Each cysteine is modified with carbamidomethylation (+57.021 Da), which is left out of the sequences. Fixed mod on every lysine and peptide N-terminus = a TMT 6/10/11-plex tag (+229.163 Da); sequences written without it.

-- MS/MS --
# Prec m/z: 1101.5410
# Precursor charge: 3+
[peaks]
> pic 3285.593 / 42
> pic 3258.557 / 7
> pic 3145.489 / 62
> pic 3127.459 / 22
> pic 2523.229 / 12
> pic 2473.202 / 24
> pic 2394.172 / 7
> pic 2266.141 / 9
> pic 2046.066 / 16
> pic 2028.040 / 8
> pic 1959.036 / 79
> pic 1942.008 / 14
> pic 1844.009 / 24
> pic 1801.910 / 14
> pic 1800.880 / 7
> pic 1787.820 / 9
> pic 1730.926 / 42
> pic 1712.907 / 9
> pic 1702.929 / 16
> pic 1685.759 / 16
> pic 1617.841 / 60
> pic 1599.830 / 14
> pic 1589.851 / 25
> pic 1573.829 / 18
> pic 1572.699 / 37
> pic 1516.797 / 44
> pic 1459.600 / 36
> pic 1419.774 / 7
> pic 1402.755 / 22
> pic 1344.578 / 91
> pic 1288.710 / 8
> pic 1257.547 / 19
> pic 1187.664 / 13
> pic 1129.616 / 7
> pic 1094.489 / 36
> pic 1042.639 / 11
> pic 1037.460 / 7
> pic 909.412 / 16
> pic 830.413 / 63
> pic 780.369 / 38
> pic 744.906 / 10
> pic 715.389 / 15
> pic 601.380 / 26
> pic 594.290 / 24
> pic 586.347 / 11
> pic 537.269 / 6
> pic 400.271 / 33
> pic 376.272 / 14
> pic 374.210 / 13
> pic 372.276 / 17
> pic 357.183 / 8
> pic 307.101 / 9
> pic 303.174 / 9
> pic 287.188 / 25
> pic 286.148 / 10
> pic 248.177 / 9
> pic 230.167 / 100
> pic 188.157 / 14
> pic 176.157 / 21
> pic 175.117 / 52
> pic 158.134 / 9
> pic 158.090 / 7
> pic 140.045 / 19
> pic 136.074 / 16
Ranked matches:
1. GLWEDKTNNTLLDSYGQEWGYAQR (good)
PTMs: only the fixed ones
Molecular formula: C142[13C]8H222N36[15N]2O46
Theoretical neutral mass: 3301.6410 Da
Precursor error: -12.0 ppm
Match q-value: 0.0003
Protein match: Sodium/potassium-transporting ATPase subunit alpha (NEMVEDRAFT_v1g245490, A7SII2)
Observed mass: 3301.601 Da
Order not fixed by the main ion series: none
Fragment assignments: Imm-Y (136.074); y1-NH3 (158.090); y1 (175.117); intact tag (230.167); y2-NH3 (286.148); b1 (287.188); y2 (303.174); y3-NH3 (357.183); a2 (372.276); y3 (374.210); b2 (400.271); y4 (537.269); b3 (586.347); y5 (594.290); b4 (715.389); y6 (780.369); b5 (830.413); y7 (909.412); y8 (1037.460); y9 (1094.489); b6 (1187.664); y10 (1257.547); b7 (1288.710); y11 (1344.578); b8 (1402.755); y12 (1459.600); b9 (1516.797); y13 (1572.699); a10 (1589.851); b10-H2O (1599.830); b10 (1617.841); y14 (1685.759); a11 (1702.929); b11-H2O (1712.907); b11 (1730.926); b12 (1844.009); b13-NH3 (1942.008); b13 (1959.036); b14-H2O (2028.040); b14 (2046.066); b16 (2266.141); y19 (2473.202); b18 (2523.229)

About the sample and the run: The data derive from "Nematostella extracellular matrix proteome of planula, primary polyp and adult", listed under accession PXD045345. Sample organism: Nematostella vectensis. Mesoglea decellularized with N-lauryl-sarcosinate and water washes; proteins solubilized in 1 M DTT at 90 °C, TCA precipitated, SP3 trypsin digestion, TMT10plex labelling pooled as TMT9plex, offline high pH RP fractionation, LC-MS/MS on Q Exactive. The sample: material: decellularized mesoglea (extracellular matrix). The proteins were cleaved with trypsin. Instrument = Q Exactive.